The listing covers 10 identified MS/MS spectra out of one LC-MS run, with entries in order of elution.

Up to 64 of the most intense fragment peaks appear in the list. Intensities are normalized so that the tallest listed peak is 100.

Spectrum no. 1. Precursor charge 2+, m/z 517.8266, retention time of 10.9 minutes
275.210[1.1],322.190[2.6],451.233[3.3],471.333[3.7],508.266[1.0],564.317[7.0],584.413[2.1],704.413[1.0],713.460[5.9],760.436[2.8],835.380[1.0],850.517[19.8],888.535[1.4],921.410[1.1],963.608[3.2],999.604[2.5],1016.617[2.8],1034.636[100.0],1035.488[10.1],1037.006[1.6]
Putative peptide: ALHEIPVKK (prob. 99%)
Molecular formula: C48H83N13O12
Theoretical neutral mass: 1033.6284 Da
Intensity explained: 88%
Protein: Insulin-like growth factor-binding protein 7 (IGFBP7, Q16270)
Position in protein: 268-276
Fragment annotation:
- 275.210: y2
- 471.333: y4
- 584.413: y5
- 713.460: y6
- 850.517: y7
- 963.608: y8
- 322.190: b3
- 451.233: b4
- 564.317: b5
- 760.436: b7
- 888.535: b8
- 1034.636: prec

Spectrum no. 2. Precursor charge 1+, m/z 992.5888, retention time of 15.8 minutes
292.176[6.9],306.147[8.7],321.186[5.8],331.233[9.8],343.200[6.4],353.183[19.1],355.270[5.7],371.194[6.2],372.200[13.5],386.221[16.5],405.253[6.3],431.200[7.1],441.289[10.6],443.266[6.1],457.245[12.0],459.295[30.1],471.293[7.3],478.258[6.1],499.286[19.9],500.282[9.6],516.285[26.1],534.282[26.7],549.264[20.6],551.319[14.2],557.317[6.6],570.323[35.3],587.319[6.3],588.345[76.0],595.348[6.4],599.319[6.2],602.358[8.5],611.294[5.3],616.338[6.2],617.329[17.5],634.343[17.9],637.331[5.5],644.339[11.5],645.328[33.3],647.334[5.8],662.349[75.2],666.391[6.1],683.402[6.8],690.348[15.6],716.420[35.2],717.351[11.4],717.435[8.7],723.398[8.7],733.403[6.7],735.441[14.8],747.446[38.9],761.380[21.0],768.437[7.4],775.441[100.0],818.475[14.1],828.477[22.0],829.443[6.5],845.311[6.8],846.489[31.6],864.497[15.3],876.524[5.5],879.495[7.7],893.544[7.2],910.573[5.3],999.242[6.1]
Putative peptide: LYKEQLAK (prob. 99%)
Molecular formula: C46H77N11O13
Theoretical neutral mass: 991.5702 Da
Intensity explained: 66%
Protein: Myosin-9 (MYH9, P35579)
Position in protein: 649-656
Fragment annotation:
- 331.233: y3
- 459.295: y4
- 588.345: y5
- 716.420: y6
- 879.495: y7
- 405.253: b3
- 534.282: b4
- 662.349: b5
- 775.441: b6
- 846.489: b7
- 441.289: y4-H2O
- 570.323: y5-H2O
- 516.285: b4-H2O
- 644.339: b5-H2O
- 645.328: b5-NH3
- 828.477: b7-H2O
- 829.443: b7-NH3
- 747.446: a6
- 818.475: a7
- 353.183: EQL-H2O internal
- 371.194: EQL internal
- 499.286: KEQL internal
- 549.264: YKEQ internal
- 500.282: KEQL internal isotope
- 717.435: y6 isotope

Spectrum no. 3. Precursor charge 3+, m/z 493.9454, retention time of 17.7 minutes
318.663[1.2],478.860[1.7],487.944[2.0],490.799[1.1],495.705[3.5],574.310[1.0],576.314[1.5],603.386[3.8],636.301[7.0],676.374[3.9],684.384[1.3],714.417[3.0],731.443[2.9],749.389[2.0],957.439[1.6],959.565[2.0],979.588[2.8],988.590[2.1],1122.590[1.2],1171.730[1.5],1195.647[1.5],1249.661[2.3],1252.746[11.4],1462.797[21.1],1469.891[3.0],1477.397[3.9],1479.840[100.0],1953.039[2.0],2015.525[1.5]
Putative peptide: KTYQDIQNTIKK (prob. 90%)
Molecular formula: C65H110N18O21
Theoretical neutral mass: 1478.8093 Da
Intensity explained: 66%
Protein: DNA-directed RNA polymerase II subunit RPB1 (POLR2A, P24928)
Position in protein: 697-708
Fragment annotation:
- 603.386: y5
- 731.443: y6
- 959.565: y8
- 676.374: y11++
- 636.301: b5
- 318.663: b5++
- 749.389: b6
- 714.417: y6-NH3
- 487.944: prec-H2O+++
- 1479.840: prec

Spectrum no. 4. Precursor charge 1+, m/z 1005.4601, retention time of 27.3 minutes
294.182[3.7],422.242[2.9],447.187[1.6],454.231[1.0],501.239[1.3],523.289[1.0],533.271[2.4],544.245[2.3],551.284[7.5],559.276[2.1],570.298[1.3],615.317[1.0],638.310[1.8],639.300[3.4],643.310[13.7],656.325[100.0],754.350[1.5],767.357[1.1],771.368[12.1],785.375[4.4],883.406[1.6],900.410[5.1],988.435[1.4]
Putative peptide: GYEPPVQES (prob. 99%)
Molecular formula: C44H64N10O17
Theoretical neutral mass: 1004.4451 Da
Intensity explained: 96%
Protein: Small ribosomal subunit protein eS1 (RPS3A, P61247)
Position in protein: 255-263
Fragment annotation:
- 559.276: y5
- 656.325: y6
- 785.375: y7
- 447.187: b4
- 544.245: b5
- 643.310: b6
- 771.368: b7
- 900.410: b8
- 638.310: y6-H2O
- 639.300: y6-NH3
- 767.357: y7-H2O
- 754.350: b7-NH3
- 615.317: a6
- 988.435: prec-NH3
- 294.182: PPV internal
- 422.242: PPVQ internal
- 454.231: PVQE internal
- 551.284: PPVQE internal

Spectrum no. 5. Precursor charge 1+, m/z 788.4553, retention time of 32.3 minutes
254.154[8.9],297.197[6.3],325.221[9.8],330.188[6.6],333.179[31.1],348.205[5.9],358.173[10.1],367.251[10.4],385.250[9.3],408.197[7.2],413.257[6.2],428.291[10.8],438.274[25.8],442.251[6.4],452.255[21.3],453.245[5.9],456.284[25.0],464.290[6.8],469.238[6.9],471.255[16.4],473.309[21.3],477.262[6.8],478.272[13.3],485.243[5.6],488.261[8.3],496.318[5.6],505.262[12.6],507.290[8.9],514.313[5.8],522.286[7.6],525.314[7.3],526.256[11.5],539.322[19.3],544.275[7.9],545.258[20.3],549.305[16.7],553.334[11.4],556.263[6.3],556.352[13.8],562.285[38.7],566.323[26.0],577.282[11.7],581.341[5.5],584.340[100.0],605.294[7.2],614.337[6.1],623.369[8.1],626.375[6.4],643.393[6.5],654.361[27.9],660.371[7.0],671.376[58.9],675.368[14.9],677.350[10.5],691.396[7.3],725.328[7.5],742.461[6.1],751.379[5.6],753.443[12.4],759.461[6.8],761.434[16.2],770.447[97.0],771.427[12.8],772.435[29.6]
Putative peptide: ILGTAQSV (prob. 98%)
Molecular formula: C34H61N9O12
Theoretical neutral mass: 787.4440 Da
Intensity explained: 52%
Protein: Large ribosomal subunit protein uL11 (RPL12, P30050)
Position in protein: 132-139
Fragment annotation:
- 333.179: y3
- 505.262: y5
- 562.285: y6
- 675.368: y7
- 385.250: b4
- 456.284: b5
- 584.340: b6
- 671.376: b7
- 544.275: y6-H2O
- 545.258: y6-NH3
- 438.274: b5-H2O
- 566.323: b6-H2O
- 428.291: a5
- 556.352: a6
- 770.447: prec-H2O
- 771.427: prec-NH3
- 358.173: GTAQ internal

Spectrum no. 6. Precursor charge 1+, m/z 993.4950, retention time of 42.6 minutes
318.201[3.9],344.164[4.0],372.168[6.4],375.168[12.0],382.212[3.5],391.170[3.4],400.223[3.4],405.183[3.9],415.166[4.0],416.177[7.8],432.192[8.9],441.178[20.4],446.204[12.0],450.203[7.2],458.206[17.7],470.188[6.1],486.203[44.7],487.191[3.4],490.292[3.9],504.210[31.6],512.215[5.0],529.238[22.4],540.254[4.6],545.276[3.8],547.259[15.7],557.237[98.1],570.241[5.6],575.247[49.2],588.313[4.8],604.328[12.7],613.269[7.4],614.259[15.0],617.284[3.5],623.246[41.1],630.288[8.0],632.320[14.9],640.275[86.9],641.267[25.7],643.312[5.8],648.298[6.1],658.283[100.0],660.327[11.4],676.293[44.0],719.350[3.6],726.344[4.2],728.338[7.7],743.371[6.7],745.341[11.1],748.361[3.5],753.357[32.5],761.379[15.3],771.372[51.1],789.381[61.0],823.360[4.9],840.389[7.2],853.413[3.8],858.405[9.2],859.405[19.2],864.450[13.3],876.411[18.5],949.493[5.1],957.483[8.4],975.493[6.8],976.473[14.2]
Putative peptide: EPYNATLSV (prob. 99%)
Molecular formula: C44H68N10O16
Theoretical neutral mass: 992.4815 Da
Intensity explained: 59%
Fragment annotation:
- 318.201: y3
- 490.292: y5
- 604.328: y6
- 864.450: y8
- 504.210: b4
- 575.247: b5
- 676.293: b6
- 789.381: b7
- 876.411: b8
- 486.203: b4-H2O
- 487.191: b4-NH3
- 557.237: b5-H2O
- 658.283: b6-H2O
- 771.372: b7-H2O
- 858.405: b8-H2O
- 547.259: a5
- 648.298: a6
- 761.379: a7
- 975.493: prec-H2O
- 976.473: prec-NH3
- 375.168: PYN internal
- 400.223: NATL internal
- 446.204: PYNA internal
- 450.203: YNAT internal
- 660.327: PYNATL internal

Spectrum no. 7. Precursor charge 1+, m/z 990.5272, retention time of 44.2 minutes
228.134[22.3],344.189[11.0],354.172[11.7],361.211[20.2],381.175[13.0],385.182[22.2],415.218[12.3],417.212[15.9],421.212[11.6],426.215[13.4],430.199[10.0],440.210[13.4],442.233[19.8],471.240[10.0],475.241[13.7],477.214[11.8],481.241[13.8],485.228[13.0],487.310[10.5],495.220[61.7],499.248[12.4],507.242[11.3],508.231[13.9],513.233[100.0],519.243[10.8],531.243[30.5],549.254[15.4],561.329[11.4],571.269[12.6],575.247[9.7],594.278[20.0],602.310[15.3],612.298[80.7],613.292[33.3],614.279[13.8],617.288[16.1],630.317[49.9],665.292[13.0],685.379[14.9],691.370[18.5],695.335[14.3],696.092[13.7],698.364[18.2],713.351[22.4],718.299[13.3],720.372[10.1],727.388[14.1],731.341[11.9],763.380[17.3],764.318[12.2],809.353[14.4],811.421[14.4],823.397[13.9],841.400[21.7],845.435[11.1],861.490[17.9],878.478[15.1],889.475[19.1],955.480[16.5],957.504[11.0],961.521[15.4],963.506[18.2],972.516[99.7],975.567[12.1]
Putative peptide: NLDSTVTQL (prob. 99%)
Molecular formula: C41H71N11O17
Theoretical neutral mass: 989.5029 Da
Intensity explained: 43%
Protein: Golgin subfamily B member 1 (GOLGB1, Q14789)
Position in protein: 2179-2187
Fragment annotation:
- 361.211: y3
- 561.329: y5
- 763.380: y7
- 228.134: b2
- 430.199: b4
- 531.243: b5
- 630.317: b6
- 731.341: b7
- 513.233: b5-H2O
- 612.298: b6-H2O
- 613.292: b6-NH3
- 713.351: b7-H2O
- 841.400: b8-H2O
- 602.310: a6
- 972.516: prec-H2O

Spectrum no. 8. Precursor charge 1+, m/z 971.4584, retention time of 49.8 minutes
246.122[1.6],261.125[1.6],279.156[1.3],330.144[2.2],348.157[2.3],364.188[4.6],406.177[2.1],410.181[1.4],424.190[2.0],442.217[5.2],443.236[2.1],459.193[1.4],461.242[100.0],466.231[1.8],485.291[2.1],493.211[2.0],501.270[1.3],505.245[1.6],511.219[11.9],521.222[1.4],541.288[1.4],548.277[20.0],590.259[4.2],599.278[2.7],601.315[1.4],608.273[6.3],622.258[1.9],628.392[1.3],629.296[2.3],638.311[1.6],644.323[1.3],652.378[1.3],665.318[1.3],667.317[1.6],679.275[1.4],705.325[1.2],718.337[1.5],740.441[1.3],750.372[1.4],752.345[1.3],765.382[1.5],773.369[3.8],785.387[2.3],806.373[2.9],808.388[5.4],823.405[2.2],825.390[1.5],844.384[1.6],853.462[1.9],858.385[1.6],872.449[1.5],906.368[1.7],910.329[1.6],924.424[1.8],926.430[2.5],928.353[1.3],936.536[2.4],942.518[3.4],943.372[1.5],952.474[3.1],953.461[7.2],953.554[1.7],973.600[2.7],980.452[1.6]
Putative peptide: YPYSPPTF (prob. 99%)
Molecular formula: C49H62N8O13
Theoretical neutral mass: 970.4436 Da
Intensity explained: 64%
Protein: Ubiquitin-conjugating enzyme E2 R2 (UBE2R2, Q712K3)
Position in protein: 68-75
Fragment annotation:
- 364.188: y3
- 461.242: y4
- 548.277: y5
- 808.388: y7
- 261.125: b2
- 424.190: b3
- 511.219: b4
- 608.273: b5
- 705.325: b6
- 806.373: b7
- 443.236: y4-H2O
- 493.211: b4-H2O
- 590.259: b5-H2O
- 330.144: PYS-H2O internal
- 348.157: PYS internal

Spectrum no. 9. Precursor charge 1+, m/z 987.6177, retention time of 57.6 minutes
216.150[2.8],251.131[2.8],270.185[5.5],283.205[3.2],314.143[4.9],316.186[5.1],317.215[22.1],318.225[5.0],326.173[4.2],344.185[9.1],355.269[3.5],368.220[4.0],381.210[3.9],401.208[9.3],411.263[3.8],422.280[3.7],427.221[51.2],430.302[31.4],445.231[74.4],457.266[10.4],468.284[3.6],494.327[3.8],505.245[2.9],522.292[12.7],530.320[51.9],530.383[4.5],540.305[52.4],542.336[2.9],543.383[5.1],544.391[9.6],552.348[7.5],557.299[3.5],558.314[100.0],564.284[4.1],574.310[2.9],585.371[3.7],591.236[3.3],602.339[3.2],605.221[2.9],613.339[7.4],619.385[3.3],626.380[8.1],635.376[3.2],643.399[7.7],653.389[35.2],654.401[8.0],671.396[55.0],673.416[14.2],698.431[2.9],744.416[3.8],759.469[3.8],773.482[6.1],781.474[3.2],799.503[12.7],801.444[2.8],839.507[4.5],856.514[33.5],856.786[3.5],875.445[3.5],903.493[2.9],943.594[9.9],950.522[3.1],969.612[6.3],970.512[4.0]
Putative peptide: TLTEILKGL (prob. 99%)
Molecular formula: C45H82N10O14
Theoretical neutral mass: 986.6012 Da
Intensity explained: 75%
Protein: Alpha-1-antichymotrypsin (SERPINA3, P01011)
Position in protein: 95-103
Fragment annotation:
- 317.215: y3
- 430.302: y4
- 543.383: y5
- 773.482: y7
- 316.186: b3
- 445.231: b4
- 558.314: b5
- 671.396: b6
- 799.503: b7
- 856.514: b8
- 427.221: b4-H2O
- 540.305: b5-H2O
- 653.389: b6-H2O
- 781.474: b7-H2O
- 530.320: a5
- 643.399: a6
- 969.612: prec-H2O
- 326.173: LTE-H2O internal
- 344.185: LTE internal
- 355.269: ILK internal
- 457.266: LTEI internal
- 654.401: b6-H2O isotope

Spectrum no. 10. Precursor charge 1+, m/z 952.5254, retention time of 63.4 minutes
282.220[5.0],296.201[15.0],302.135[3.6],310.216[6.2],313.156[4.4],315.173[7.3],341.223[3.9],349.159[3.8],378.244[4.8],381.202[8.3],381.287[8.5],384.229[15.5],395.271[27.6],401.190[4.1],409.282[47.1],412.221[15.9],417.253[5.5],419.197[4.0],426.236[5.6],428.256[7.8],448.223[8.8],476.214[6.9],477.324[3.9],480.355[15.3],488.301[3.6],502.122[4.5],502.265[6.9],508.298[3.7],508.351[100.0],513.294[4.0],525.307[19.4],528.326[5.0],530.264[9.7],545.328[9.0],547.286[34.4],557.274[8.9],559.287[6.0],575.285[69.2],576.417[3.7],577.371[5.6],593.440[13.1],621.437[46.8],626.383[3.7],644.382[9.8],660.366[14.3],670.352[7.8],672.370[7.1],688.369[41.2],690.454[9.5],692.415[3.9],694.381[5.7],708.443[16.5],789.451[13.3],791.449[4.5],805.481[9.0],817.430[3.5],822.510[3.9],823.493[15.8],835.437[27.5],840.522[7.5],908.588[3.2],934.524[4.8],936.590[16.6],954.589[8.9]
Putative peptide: YPSAGVLFV (prob. 99%)
Molecular formula: C47H69N9O12
Theoretical neutral mass: 951.5066 Da
Intensity explained: 38%
Protein: Epsilon-sarcoglycan (SGCE, O43556)
Position in protein: 51-59
Fragment annotation:
- 378.244: y3
- 692.415: y7
- 789.451: y8
- 419.197: b4
- 476.214: b5
- 575.285: b6
- 688.369: b7
- 835.437: b8
- 401.190: b4-H2O
- 557.274: b6-H2O
- 670.352: b7-H2O
- 817.430: b8-H2O
- 448.223: a5
- 547.286: a6
- 660.366: a7
- 934.524: prec-H2O
- 313.156: PSAG internal
- 315.173: SAGV internal
- 341.223: AGVL internal
- 412.221: PSAGV internal
- 417.253: GVLF internal
- 525.307: PSAGVL internal

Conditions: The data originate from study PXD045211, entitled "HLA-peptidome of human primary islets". The sample was taken from Homo sapiens. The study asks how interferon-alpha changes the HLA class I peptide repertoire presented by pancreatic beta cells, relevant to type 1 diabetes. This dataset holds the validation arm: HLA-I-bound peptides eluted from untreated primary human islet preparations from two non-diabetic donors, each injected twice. Islets lysed by bead beating in IGEPAL buffer; HLA-I complexes immunoprecipitated with W6/32 beads, peptides acid-eluted, 5 kDa filtered, C18 cleaned; nanoElute Aurora C18 60 min gradient on timsTOF SCP, DDA-PASEF. Sample details: material: pancreatic islets; clinical group: non-diabetic donor; treatment: none (untreated); extract: HLA class I-bound peptides (W6/32 immunoprecipitation). Digestion enzyme: none used. The mass spectrometer was timsTOF SCP.